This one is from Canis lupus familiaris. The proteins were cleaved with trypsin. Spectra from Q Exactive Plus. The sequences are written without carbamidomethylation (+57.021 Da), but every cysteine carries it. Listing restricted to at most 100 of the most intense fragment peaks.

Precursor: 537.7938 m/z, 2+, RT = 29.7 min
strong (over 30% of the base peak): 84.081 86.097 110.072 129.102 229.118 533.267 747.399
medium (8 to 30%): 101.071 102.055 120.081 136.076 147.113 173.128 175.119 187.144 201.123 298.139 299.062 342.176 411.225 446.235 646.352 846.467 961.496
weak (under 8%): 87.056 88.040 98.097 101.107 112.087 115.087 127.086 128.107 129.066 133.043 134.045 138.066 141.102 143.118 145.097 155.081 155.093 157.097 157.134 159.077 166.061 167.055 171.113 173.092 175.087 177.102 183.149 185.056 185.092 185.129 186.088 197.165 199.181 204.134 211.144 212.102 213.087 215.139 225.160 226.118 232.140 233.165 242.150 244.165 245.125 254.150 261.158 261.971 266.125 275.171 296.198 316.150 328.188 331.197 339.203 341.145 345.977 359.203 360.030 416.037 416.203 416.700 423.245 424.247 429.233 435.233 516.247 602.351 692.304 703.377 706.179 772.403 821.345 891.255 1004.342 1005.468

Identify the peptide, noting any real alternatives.
LDVTISSPSR [0.99]

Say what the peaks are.
86.097 imm L/I, 533.267 y5, 747.399 y7, 229.118 b2, 201.123 a2, 646.352 y6, 175.119 y1, 342.176 y3-NH3, 846.467 y8, 446.235 y4, 411.225 b4-H2O, 187.144 internal-TI-CO, 961.496 y9, 298.139 internal-DVT-H2O, 359.203 y3, 215.139 internal-TI, 88.040 imm D, 185.092 internal-SP, 328.188 b3, 316.150 internal-DVT, 112.087 imm R-NH3, 157.097 internal-SP-CO, 429.233 b4, 245.125 y2-NH3